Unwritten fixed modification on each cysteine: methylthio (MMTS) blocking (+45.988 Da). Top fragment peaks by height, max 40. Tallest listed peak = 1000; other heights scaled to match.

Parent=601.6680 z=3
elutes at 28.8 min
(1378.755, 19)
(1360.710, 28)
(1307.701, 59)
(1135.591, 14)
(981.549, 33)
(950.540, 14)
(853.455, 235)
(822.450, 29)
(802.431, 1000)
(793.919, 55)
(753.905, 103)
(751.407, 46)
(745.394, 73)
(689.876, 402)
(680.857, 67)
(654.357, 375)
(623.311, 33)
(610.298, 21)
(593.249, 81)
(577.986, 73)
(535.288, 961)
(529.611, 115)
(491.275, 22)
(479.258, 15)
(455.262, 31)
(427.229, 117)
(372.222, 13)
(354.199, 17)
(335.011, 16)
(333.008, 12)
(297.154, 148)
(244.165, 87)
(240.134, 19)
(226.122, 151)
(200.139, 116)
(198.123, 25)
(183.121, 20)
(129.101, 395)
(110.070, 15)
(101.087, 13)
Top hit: AKPQAPTQKPQQQQPK
Confidence in the match: secure, 99%
Runners-up: none in contention
PTMs: none; Molecular formula: C78H131N25O24; Intensity explained: 88%; Bond coverage: 9 of 15; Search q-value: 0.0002; Source protein: Nucleoplasmin-like domain-containing protein (POCTA_138.1.T0220391, A0A8S1TFW8); Observed mass: 1801.982 Da; Residues whose order the peaks leave open: P6-Q8, P10-Q13, P15-K16
Identified fragments: 129.101 = y1-H2O+ | 200.139 = b2+ | 240.134 = b5-NH3++ | 244.165 = y2+ | 297.154 = int. PQA | 372.222 = y3+ | 427.229 = y7++ | 455.262 = int. PTQK | 479.258 = b5-NH3+ | 491.275 = y8++ | 535.288 = y14+++ | 577.986 = y15+++ | 610.298 = int. PQQQQ | 623.311 = int. PQAPTQ | 654.357 = y11++ | 689.876 = y12++ | 745.394 = y13-NH3++ | 753.905 = y13++ | 793.919 = y14-NH3++ | 802.431 = y14++ | 822.450 = b8+ | 853.455 = y7+ | 950.540 = b9+ | 981.549 = y8+ | 1307.701 = y11+ | 1360.710 = y12-H2O+ | 1378.755 = y12+

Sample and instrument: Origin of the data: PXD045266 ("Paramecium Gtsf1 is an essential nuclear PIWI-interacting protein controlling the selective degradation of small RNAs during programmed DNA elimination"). This sample is of Paramecium triaurelia origin. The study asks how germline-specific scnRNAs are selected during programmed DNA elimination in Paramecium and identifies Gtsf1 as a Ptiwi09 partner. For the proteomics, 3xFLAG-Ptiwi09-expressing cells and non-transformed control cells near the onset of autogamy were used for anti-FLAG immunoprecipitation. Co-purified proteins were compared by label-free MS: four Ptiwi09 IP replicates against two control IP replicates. The sample: strain: 51; material: whole cells; time: about 1.5 h before onset of autogamy; extract: anti-FLAG immunoprecipitation. The sample was digested using trypsin. Analysis was carried out on LTQ Orbitrap Elite.